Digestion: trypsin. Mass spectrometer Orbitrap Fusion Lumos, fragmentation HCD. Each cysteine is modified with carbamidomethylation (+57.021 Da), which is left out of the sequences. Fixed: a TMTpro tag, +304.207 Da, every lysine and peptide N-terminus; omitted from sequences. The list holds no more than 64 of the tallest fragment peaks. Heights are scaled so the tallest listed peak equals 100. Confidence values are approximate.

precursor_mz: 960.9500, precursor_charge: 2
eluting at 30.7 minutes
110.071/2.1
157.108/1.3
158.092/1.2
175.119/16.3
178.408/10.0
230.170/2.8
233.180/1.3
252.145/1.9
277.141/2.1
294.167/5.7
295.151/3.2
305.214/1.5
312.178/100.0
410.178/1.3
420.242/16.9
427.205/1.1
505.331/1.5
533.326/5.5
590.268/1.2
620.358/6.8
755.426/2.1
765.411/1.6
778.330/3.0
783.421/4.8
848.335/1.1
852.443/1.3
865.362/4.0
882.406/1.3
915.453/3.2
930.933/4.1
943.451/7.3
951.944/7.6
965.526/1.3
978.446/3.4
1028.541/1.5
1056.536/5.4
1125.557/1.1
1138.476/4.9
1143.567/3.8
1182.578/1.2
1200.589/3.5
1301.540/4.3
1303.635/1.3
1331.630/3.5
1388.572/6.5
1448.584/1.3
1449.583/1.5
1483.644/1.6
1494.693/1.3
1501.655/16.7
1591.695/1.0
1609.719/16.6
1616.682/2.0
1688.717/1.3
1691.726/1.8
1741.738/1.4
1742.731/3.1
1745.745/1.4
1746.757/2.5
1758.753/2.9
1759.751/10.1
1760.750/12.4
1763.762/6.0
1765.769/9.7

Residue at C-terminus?
The residue is arginine (R).

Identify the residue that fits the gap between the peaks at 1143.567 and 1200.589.
A difference of 57.022 is observed; it matches glycine (G), residue mass 57.021.

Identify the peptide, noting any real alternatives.
DLSYCLSGMYDHR, 99%

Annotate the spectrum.
110.07: H immonium | 157.11: y1-H2O | 158.09: y1-NH3 | 175.12: y1 | 294.17: y2-H2O | 295.15: y2-NH3 | 305.21: whole tag | 312.18: y2 | 410.18: y3-NH3 | 420.24: b1 | 427.21: y3 | 505.33: a2 | 533.33: b2 | 590.27: y4 | 620.36: b3 | 755.43: a4 | 765.41: b4-H2O | 778.33: y6 | 783.42: b4 | 848.34: y7-NH3 | 865.36: y7 | 915.45: a5 | 943.45: b5 | 951.94: precursor-H2O^2+ | 978.45: y8 | 1028.54: a6 | 1056.54: b6 | 1125.56: b7-H2O | 1138.48: y9 | 1143.57: b7 | 1182.58: b8-H2O | 1200.59: b8 | 1301.54: y10 | 1303.64: a9 | 1331.63: b9 | 1388.57: y11 | 1483.64: y12-H2O | 1494.69: b10 | 1501.66: y12 | 1591.70: b11-H2O | 1609.72: b11

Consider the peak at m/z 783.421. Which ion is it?
At m/z 783.421 the ion is b4, which denotes the first 4 residues (DLSY), charge 1+.

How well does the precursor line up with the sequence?
The calculated m/z comes out at 960.9488, for an error of +1.2 ppm.

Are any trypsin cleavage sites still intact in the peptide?
There are none.